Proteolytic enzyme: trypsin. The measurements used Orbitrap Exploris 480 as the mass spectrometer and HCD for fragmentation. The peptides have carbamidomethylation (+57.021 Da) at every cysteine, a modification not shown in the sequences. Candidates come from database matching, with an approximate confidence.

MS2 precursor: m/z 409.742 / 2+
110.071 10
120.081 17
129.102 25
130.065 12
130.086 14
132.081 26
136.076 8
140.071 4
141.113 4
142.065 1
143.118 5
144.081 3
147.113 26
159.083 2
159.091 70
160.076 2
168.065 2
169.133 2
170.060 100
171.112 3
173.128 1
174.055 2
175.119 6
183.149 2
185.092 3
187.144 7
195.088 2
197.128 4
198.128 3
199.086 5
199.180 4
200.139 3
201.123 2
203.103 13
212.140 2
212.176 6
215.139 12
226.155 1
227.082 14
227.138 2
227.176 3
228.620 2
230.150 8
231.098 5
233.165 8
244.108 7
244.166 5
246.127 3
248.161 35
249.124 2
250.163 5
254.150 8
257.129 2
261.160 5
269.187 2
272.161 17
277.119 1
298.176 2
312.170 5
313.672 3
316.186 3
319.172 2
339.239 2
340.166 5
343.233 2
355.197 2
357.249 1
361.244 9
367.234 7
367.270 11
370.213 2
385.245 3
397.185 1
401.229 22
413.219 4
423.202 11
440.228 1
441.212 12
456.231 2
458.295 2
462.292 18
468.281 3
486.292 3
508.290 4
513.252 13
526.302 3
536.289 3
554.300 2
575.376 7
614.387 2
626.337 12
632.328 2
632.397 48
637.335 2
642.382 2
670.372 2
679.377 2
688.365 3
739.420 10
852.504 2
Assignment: WGITITK - near certain
Modifications: none; Formula: C39H63N9O10; Calculated monoisotopic mass: 817.4698 Da; Intensity explained: 41%; Backbone bonds with an ion: 6 of 6; Neutral mass: 817.469 Da
Ion assignments: 129.102 y1-18; 130.086 y1-17; 147.113 y1; 159.091 W immonium; 230.150 y2-18; 244.108 b2; 248.161 y2; 254.150 internal-GIT-18; 272.161 internal-GIT; 298.176 internal-TIT-18; 316.186 internal-TIT; 343.233 y3-18; 361.244 y3; 385.245 internal-GITI; 401.229 prec-17^2; 440.228 b4-18; 462.292 y4; 575.376 y5; 614.387 y6-18; 632.397 y6